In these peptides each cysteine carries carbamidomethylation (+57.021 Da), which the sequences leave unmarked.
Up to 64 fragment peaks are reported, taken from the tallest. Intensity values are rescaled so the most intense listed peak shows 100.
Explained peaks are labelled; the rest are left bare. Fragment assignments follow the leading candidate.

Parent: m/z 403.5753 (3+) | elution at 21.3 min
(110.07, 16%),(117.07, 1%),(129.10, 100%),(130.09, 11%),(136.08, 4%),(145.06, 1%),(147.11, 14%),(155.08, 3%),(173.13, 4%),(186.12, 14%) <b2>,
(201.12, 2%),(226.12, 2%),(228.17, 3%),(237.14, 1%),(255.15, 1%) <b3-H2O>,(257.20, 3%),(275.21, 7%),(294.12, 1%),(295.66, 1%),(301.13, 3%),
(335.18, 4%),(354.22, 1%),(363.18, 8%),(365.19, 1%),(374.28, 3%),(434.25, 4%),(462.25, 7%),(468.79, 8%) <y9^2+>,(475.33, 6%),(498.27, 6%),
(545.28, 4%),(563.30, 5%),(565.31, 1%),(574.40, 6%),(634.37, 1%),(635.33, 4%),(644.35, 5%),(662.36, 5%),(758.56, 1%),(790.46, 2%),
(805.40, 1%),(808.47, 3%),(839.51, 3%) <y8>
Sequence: KGSPGQIGPVLR
Reliability: 0.70

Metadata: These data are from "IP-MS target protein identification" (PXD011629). Sample details: material: SDS-PAGE gel band of immunoprecipitate; treatment: immunoprecipitation with monoclonal antibody; extract: antibody pull-down, in-gel digest. Digestion of the proteins employed trypsin. Fragmentation was carried out by HCD.